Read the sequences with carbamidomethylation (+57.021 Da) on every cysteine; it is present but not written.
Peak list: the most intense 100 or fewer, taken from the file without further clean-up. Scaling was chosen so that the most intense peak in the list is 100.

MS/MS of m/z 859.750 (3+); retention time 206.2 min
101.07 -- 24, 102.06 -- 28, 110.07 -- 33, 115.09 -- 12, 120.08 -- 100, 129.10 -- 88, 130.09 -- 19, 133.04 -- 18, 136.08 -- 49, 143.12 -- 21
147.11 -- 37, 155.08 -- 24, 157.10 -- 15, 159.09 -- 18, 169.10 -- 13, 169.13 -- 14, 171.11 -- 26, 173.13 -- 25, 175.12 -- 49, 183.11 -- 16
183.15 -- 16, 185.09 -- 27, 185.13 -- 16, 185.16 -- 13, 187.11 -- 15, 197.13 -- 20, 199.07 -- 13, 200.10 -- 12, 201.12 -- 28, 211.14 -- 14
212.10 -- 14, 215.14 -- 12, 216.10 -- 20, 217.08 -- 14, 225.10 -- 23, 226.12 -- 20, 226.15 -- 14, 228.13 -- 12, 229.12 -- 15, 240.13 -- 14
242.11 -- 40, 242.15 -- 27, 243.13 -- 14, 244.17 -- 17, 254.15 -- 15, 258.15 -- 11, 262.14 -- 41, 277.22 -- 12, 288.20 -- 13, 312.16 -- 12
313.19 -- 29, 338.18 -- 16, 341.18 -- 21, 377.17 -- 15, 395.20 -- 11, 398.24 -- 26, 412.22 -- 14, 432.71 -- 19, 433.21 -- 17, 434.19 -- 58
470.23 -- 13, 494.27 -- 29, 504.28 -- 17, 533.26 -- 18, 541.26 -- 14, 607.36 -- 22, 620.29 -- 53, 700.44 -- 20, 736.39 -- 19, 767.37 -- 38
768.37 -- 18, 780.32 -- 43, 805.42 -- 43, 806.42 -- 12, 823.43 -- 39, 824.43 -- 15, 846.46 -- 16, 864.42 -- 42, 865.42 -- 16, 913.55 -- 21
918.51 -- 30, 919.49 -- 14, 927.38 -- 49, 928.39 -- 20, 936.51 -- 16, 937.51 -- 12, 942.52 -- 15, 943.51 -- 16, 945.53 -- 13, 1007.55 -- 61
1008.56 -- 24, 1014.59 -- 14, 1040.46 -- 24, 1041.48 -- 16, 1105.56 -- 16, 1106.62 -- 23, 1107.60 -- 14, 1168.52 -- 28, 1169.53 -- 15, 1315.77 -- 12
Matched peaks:
147.11: y1
262.14: y2
377.17: y3
434.19: y4
533.26: y5
620.29: y6
780.32: y7
927.38: y8
1040.46: y9
1168.52: y11
225.10: b2
338.18: b3
395.20: b4
494.27: b5
607.36: b6
736.39: b7
823.43: b8
412.22: b8 2+
936.51: b9
1007.55: b10
504.28: b10 2+
1106.62: b11
129.10: y1-H2O
130.09: y1-NH3
805.42: b8-H2O
918.51: b9-H2O
240.13: int. AVS-H2O
242.15: int. GAL
258.15: int. AVS
102.06: immonium E
110.07: immonium H
120.08: immonium F
133.04: immonium C(cam)
806.42: b8-H2O isotope
824.43: b8 isotope
928.39: y8 isotope
937.51: b9 isotope
1008.56: b10 isotope
Putative IDs: {"SHLGVIESIAVSSEGALFCSVGDDK": "90%"}
Mods: only the fixed ones | Formula: C110H177N29O40S | Monoisotopic mass: 2576.2428 Da | Bond coverage: 20 of 24 | Species: Homo sapiens | Residues whose order the peaks leave open: S1-H2, S12-E14, G15-A16

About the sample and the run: The sample under study is from Homo sapiens. Sample details: material: peripheral blood mononuclear cells; treatment: inflammatory stimulation plus dexamethasone; extract: nuclear proteins; method: Q Exactive LC-MS/MS. Digestion enzyme: trypsin. Peptide fragmentation: HCD.